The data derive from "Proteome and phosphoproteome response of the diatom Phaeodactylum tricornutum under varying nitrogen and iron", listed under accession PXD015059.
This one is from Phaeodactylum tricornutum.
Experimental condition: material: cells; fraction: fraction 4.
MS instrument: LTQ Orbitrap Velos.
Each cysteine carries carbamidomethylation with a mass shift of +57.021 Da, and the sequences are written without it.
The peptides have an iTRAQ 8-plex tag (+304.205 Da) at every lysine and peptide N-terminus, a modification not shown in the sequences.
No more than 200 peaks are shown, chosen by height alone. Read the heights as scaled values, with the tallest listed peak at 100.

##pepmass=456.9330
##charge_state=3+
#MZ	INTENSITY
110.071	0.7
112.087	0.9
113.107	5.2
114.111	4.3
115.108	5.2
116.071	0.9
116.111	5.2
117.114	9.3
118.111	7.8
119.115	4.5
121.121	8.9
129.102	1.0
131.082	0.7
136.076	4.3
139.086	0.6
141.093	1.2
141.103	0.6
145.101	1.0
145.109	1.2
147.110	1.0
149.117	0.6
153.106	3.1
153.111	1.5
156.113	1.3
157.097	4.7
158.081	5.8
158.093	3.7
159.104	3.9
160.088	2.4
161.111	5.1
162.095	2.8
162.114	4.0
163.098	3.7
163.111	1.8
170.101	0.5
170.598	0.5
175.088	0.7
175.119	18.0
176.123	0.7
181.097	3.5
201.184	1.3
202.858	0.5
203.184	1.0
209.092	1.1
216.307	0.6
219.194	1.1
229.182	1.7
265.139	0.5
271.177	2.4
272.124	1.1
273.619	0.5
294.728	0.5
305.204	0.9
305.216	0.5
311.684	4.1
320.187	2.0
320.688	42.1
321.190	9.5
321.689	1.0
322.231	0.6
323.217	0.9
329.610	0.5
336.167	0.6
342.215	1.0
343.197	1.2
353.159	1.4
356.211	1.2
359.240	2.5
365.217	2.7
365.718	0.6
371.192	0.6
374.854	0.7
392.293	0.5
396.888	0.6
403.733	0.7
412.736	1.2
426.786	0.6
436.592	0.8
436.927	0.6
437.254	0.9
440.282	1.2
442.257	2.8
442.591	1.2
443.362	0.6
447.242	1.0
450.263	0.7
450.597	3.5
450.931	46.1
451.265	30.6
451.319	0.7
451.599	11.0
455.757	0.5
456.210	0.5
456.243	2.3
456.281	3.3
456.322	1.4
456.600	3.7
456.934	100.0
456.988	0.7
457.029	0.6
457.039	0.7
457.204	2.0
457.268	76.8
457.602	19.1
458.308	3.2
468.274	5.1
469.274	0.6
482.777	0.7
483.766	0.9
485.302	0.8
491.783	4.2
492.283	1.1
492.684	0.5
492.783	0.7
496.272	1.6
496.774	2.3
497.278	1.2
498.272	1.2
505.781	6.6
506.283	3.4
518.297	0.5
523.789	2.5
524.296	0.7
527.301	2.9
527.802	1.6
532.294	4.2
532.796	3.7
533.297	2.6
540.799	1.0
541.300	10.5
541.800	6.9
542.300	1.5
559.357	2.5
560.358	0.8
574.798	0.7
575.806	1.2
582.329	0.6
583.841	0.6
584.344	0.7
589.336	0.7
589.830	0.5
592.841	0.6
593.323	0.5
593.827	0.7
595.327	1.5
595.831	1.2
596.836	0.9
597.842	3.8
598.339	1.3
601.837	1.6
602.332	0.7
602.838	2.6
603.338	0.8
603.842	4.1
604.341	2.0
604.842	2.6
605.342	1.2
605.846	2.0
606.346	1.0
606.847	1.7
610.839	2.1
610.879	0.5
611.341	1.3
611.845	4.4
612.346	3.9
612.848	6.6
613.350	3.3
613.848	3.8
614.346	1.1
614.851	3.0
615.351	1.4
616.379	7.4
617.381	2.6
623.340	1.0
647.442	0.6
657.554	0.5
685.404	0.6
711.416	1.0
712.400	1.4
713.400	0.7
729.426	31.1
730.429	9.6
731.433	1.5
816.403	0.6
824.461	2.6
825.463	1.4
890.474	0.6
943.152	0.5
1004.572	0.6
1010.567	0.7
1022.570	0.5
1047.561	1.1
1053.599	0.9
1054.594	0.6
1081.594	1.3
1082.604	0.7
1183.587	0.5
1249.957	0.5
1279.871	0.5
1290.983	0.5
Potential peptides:
  HM[+15.9949]VGAPPALR | 20%
  HMVGAP[+15.9949]PALR | 5%
  HMVGAPP[+15.9949]ALR | 5%
  none of these | 70%
Peak annotations for the leading candidate:
* 110.071 = Imm-H
* 112.087 = Imm-R-NH3
* 113.107 = reporter ion
* 114.111 = reporter ion
* 115.108 = reporter ion
* 116.111 = reporter ion
* 117.114 = reporter ion
* 118.111 = reporter ion
* 119.115 = reporter ion
* 121.121 = reporter ion
* 158.093 = y(1)-NH3
* 175.119 = y(1)
* 176.123 = y(1) iso1
* 271.177 = y(2)-NH3
* 305.216 = intact tag
* 342.215 = y(3)-NH3
* 359.240 = y(3)
* 442.257 = b(1)
* 450.931 = parent-H2O+++
* 451.265 = parent-H2O+++ iso1
* 451.599 = parent-H2O+++ iso2
* 456.934 = parent+++
* 496.774 = b(7)-H2O++
* 497.278 = b(7)-H2O++ iso1
* 505.781 = b(7)++
* 506.283 = b(7)++ iso1
* 532.294 = b(8)-H2O++
* 532.796 = b(8)-H2O++ iso1
* 533.297 = b(8)-H2O++ iso2
* 541.300 = b(8)++
* 541.800 = b(8)++ iso1
* 542.300 = b(8)++ iso2
* 589.336 = b(2)
* 597.842 = b(9)++
* 598.339 = b(9)++ iso1
* 1010.567 = b(7)
* 1053.599 = a(8)
* 1054.594 = a(8) iso1
* 1081.594 = b(8)
* 1082.604 = b(8) iso1